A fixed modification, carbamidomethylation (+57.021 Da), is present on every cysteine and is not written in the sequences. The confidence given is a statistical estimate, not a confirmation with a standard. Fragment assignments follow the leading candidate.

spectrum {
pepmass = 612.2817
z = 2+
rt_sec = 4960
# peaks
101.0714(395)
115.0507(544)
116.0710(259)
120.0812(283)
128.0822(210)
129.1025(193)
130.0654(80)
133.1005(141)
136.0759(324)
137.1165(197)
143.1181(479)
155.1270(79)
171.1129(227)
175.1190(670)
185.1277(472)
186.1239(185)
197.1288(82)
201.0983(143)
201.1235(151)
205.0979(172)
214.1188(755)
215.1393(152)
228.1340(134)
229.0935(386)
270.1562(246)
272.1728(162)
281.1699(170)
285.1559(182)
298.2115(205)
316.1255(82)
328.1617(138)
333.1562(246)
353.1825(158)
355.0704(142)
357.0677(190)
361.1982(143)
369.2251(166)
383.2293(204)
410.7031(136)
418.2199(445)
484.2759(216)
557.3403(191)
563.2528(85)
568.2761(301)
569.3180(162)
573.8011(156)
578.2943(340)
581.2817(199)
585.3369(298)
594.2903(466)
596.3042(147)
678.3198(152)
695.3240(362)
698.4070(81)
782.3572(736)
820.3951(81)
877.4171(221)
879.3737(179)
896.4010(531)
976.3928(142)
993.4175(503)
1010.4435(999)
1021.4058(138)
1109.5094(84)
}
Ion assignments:
mz,ion
175.1190,y1
361.1982,y2
418.2199,y3
581.2817,y4
695.3240,y5
782.3572,y6
896.4010,y7
1010.4435,y8
1109.5094,y9
115.0507,b1
214.1188,b2
328.1617,b3
879.3737,y7-NH3
993.4175,y8-NH3
186.1239,a2
201.0983,NN-CO internal
229.0935,NN internal
316.1255,NNS internal
136.0759,Imm-Y
Rank 1: (+43.01)-AVNNSNYGWR, firm, 99%
Modifications: carbamylation on the N-terminus; Theoretical neutral mass: 1222.5479 Da; Mass error: +0.7 ppm; Matched intensity: 45%; Backbone bonds with an ion: 9 of 9; Protein match: THO complex subunit 1 (THOC1, Q96FV9); Taxon: Homo sapiens; Stretches of unproven order: none

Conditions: This one is from Homo sapiens. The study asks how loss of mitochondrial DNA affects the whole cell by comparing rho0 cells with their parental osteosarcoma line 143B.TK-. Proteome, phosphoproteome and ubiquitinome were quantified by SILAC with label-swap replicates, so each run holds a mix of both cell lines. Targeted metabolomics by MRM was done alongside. Recorded for this sample: material: cells; strain: 143B.TK- and its rho0 derivative (mixed); method: SILAC labelling, Q Exactive; silac mix: rho0 cells versus parental 143B.TK- cells. Protein cleavage by trypsin. The method of fragmentation was HCD.